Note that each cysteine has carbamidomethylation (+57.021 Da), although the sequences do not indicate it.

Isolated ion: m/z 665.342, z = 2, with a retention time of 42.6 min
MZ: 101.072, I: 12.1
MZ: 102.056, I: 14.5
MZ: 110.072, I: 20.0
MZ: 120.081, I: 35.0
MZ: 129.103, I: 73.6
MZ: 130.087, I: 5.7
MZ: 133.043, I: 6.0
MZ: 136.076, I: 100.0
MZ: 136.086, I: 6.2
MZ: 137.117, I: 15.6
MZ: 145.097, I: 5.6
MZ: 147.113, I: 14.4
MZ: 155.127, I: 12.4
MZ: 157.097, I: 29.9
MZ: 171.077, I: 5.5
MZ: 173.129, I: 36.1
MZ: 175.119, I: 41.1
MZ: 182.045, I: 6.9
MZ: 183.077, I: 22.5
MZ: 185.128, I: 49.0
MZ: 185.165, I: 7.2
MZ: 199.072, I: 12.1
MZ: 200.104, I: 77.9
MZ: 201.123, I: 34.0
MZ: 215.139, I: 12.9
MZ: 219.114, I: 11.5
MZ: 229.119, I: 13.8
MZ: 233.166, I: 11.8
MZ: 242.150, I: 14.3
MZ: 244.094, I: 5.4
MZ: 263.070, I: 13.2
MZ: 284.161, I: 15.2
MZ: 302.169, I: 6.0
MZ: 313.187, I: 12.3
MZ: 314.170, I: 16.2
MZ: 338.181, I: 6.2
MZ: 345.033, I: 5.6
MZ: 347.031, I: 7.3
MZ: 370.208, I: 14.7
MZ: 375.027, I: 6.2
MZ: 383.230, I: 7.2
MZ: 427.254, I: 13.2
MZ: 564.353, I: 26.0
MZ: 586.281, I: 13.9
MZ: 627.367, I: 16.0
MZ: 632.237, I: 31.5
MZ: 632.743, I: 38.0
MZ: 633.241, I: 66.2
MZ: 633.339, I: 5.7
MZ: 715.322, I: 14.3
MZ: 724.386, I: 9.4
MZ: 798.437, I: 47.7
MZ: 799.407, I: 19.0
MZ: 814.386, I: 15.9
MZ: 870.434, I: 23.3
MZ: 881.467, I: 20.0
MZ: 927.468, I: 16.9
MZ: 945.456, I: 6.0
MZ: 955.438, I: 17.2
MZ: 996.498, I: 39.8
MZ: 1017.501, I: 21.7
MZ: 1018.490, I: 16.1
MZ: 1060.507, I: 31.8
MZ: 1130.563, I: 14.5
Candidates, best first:
1. GVIDM(+15.99)GNSLIER(+10.01), probability 99%
Molecular formula: C48[13C]6H94N12[15N]4O20S
Theoretical neutral mass: 1328.6634 Da
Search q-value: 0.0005
Source protein: Spectrin alpha chain, non-erythrocytic 1 (SPTAN1, Q13813)
Order not fixed by the main ion series: G1-V2, G6-N7, S8-L9
Assigned peaks: 102.056 Imm-E, 129.103 a2, 157.097 b2, 185.128 y1, 314.170 y2, 427.254 y3, 627.367 y5, 633.339 prec-CH4SO^2, 724.386 y6-NH3, 798.437 y7, 881.467 y8-CH4SO, 927.468 y8-H2O, 945.456 y8, 996.498 y9-CH4SO, 1060.507 y9

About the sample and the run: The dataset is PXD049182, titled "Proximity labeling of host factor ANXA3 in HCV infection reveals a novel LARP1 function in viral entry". Proteins were cut into peptides with trypsin. Instrument: Q Exactive, HCD.